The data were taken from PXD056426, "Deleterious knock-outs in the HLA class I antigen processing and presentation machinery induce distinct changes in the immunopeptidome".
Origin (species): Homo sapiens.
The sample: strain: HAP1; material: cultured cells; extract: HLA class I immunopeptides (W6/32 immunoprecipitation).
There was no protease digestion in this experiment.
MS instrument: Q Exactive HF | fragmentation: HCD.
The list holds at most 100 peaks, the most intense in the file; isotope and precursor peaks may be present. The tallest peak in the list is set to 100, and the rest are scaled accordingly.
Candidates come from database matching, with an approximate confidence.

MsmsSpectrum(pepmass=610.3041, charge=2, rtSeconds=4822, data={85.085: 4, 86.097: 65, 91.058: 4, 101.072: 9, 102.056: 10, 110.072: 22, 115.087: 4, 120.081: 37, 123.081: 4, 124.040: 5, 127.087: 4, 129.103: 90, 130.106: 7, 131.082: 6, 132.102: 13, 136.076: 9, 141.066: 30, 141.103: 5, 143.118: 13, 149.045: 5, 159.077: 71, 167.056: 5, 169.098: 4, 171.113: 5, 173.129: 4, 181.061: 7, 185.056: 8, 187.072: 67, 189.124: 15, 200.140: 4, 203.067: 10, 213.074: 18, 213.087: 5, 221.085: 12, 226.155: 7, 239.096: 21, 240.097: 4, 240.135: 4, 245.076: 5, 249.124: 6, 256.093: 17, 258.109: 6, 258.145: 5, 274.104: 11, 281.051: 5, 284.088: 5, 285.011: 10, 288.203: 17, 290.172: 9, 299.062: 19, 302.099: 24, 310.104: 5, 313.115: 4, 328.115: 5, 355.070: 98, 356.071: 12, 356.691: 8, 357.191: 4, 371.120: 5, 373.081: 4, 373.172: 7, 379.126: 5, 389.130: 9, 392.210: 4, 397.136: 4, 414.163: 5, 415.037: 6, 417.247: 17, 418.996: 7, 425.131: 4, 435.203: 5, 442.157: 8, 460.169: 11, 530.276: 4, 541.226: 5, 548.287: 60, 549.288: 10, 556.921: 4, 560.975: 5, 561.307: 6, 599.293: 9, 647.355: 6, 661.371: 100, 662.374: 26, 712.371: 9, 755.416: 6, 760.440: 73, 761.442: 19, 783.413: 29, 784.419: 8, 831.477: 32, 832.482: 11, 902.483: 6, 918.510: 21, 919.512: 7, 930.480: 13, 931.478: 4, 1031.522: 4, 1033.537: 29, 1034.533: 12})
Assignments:
ion	m/z
y5	661.371
y6	760.440
a2	159.077
b2	187.072
L/I immonium	86.097
y4	548.287
y7	831.477
y9	1033.537
y5 isotope	662.374
b3	302.099
y8	918.510
y6 isotope	761.442
y2	288.203
y3	417.247
internal-AV-CO	143.118
y1	132.102
y9 isotope	1034.533
a3	274.104
b5	460.169
y7 isotope	832.482
E immonium	102.056
y4 isotope	549.288
internal-DS	203.067
b4	389.130
b5-H2O	442.157
internal-DS-H2O	185.056
y8 isotope	919.512
internal-DSAV	373.172
internal-ED	245.076
b4-H2O	371.120
internal-SAV	258.145
b3-H2O	284.088
internal-AV	171.113
b6-H2O	541.226
internal-SAV-H2O	240.135
y4-H2O	530.276
Rank 1: GEDSAVLMERL
Posterior probability: 0.99
Formula: C50H86N14O19S; Monoisotopic mass: 1218.5914 Da; Error: +1.8 ppm; Explained intensity: 53%; Bonds covered: 9 of 10; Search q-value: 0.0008; Measured neutral mass: 1218.594 Da